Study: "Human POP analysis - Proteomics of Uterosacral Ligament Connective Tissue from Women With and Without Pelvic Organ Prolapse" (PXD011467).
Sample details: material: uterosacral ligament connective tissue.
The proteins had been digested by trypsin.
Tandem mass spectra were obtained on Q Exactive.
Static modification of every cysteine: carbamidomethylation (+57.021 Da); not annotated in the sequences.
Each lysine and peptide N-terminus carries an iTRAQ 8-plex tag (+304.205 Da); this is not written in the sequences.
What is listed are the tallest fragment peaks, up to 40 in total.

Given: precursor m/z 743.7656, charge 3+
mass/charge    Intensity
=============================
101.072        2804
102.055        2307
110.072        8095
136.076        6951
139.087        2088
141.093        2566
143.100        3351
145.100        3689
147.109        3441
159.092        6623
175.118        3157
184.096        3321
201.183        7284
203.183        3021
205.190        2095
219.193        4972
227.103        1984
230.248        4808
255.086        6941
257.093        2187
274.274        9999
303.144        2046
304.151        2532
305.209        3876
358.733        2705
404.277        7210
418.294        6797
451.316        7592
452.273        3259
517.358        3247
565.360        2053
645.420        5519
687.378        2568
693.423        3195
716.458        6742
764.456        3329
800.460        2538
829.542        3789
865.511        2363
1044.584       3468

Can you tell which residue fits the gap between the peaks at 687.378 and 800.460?
That is a gap of 113.082, so it matches leucine or isoleucine (L/I) (residue mass 113.084).

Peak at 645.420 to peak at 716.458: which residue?
Peak-to-peak difference 71.038; matches alanine (A), residue mass 71.037.

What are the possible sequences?
LVQAIIENPFLNGEVIR
Match probability: 99%
Also possible: none

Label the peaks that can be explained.
imm(Q) at 101.072; imm(E) at 102.055; y1 at 175.118; whole tag at 305.209; b1 at 418.294; b2 at 517.358; b3 at 645.420; y6 at 687.378; b4 at 716.458; y7 at 800.460; b5 at 829.542; y9 at 1044.584

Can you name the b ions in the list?
b1, b2, b3, b4 and b5.

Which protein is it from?
3-hydroxyacyl-CoA dehydrogenase type-2 (HSD17B10, Q99714), residues 236 to 252.